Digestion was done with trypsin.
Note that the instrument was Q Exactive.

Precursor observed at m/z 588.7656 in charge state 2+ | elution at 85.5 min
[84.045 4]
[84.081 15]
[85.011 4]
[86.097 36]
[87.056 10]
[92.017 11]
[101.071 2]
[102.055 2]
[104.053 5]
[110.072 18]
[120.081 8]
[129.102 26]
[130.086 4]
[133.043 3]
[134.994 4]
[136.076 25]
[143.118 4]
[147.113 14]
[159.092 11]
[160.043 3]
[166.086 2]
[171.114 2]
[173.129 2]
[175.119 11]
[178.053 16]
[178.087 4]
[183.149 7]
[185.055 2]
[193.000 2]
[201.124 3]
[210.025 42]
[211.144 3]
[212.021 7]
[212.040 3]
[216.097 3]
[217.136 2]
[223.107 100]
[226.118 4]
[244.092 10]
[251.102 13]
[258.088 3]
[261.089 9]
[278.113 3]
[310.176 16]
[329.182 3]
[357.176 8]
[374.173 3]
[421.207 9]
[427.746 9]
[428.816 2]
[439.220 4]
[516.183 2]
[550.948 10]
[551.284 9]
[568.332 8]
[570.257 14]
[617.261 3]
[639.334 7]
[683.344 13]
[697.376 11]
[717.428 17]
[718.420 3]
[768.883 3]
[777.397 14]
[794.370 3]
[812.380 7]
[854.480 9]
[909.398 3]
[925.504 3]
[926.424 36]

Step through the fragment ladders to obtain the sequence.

The uncharged mass of the precursor at m/z 588.7656 (2+) is 1175.517 Da.

We read the y series from the C-terminus, starting from water plus a proton (19.018):
y1 147.113: +128.095 = K
y2 310.176: +163.063 = Y
y3 439.220: +129.044 = E
y4 570.257: +131.037 = M
y5 683.344: +113.087 = L/I
y6 812.380: +129.036 = E
y7 926.424: +114.044 = N
How far from the last y ion to MH+? 250.10 = a gap consistent with S + Y

Together the steps give (250.10 Da)NELMEYK, with each open stretch written as its mass. Each L may be isoleucine.

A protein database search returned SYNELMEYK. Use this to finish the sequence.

250.10 = SY (calculated 250.095)
The peptide's calculated mass is 1175.517 Da.

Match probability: 0.99
Peak assignments: 147.113 [y1], 310.176 [y2], 439.220 [y3], 570.257 [y4], 683.344 [y5], 812.380 [y6], 926.424 [y7], 251.102 [b2], 129.102 [y1-H2O], 130.086 [y1-NH3], 421.207 [y3-H2O], 794.370 [y6-H2O], 909.398 [y7-NH3], 223.107 [a2], 216.097 [int NE-CO], 244.092 [int NE], 261.089 [int ME], 278.113 [int YN], 357.176 [int NEL], 374.173 [int ELM], 84.045 [immonium E-H2O], 84.081 [immonium K-NH3], 86.097 [immonium L/I], 87.056 [immonium N], 102.055 [immonium E], 104.053 [immonium M], 136.076 [immonium Y]